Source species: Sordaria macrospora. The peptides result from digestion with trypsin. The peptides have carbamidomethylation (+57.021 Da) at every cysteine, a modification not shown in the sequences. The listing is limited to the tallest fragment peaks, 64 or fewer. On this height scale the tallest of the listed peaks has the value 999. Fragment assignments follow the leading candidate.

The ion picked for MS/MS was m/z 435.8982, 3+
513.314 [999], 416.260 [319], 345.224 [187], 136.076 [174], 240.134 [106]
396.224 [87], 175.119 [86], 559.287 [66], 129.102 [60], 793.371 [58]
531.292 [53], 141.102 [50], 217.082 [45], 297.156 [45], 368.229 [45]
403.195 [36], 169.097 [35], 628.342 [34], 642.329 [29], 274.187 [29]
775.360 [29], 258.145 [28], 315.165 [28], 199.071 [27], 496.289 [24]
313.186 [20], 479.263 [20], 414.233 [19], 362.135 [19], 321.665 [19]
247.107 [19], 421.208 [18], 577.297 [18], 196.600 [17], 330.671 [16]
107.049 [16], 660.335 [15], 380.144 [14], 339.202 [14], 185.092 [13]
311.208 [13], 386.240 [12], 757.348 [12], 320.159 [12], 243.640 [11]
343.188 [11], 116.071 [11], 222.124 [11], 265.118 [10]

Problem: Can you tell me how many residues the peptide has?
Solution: 12 residues long.

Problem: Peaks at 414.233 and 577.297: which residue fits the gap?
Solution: The gap equals 163.064 and corresponds to tyrosine (Y), which has a residue mass of 163.063.

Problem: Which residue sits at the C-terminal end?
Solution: Arginine, i.e. R.

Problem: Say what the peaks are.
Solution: y5 at 513.314 | y4 at 416.260 | y3 at 345.224 | imm. Y at 136.076 | b2-H2O at 240.134 | b4-H2O at 396.224 | y1 at 175.119 | b5-H2O at 559.287 | b7 at 793.371 | int PA-CO at 141.102 | int TD at 217.082 | b3-H2O at 297.156 | int PA at 169.097 | y6 at 628.342 | y2 at 274.187 | b7-H2O at 775.360 | b2 at 258.145 | b3 at 315.165 | int TD-H2O at 199.071 | y5-NH3 at 496.289 | b4 at 414.233 | int YTD-H2O at 362.135 | int YT-H2O at 247.107 | int GVYT at 421.208 | b5 at 577.297 | b6-H2O²⁺ at 330.671 | b6-H2O at 660.335 | int YTD at 380.144 | int PAAV at 339.202 | a4 at 386.240 | int GVY at 320.159 | int YT at 265.118

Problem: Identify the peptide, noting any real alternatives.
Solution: EKGVYTDPAAVR
ID confidence: 99%

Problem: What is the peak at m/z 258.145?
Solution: The ion b2 gives the peak at m/z 258.145; it corresponds to the first 2 residues (EK), charge 1+.

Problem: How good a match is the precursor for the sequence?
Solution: Calculation gives m/z 435.8981, hence an error of +0.2 ppm.

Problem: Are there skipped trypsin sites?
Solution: Number missed: 1, directly after K2.